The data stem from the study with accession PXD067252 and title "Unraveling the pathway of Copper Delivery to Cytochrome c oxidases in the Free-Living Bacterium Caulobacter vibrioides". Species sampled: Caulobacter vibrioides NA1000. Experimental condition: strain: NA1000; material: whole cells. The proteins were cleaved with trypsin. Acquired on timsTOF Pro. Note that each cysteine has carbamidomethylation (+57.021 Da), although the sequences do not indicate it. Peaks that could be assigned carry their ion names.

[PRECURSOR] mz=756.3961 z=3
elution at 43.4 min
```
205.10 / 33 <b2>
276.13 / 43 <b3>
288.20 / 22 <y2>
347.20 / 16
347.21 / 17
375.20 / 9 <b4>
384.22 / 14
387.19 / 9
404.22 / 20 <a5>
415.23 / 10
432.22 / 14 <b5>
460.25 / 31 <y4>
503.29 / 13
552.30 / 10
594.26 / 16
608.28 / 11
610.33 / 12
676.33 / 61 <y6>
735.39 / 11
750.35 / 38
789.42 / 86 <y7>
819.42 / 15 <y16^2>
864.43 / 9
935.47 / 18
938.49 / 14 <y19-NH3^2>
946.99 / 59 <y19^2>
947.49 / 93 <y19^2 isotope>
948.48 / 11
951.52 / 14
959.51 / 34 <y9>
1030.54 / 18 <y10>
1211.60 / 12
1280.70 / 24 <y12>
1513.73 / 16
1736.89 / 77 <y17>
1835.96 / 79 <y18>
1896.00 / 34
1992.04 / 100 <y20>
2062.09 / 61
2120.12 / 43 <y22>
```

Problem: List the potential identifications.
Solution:
1) FGAVGVVDNAGHLAGLITDGDLR (prob. 0.99)

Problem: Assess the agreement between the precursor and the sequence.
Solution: Taking 756.3975 as the calculated m/z, the error equals -1.8 ppm.